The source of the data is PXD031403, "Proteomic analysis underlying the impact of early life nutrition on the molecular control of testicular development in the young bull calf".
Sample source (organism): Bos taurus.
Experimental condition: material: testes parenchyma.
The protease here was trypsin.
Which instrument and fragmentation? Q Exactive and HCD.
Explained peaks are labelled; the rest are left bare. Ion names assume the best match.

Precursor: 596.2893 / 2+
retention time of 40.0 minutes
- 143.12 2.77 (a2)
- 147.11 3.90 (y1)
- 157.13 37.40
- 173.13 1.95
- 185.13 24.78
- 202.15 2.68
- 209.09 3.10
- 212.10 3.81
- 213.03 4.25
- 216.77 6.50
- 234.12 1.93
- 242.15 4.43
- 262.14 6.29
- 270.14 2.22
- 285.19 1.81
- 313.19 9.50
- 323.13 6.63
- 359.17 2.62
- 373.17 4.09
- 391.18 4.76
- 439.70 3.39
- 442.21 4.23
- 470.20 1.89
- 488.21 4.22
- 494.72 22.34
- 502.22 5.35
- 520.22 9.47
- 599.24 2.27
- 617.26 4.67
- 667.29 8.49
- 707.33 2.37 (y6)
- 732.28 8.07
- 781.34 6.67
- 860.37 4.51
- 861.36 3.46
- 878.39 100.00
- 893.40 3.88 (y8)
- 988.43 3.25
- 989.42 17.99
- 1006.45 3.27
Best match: GLQDAGWSTEK
How sure: 90%
Modified residues: none | Molecular formula: C51H78N14O19 | Monoisotopic mass: 1190.5568 Da | Mass error: +6.1 ppm | Cleavages seen: 3 of 10 | Source protein: RUS family member 1 (RUSF1, G3N1G1) | Location: 431-441 | Species: Bos taurus | Observed mass: 1190.564 Da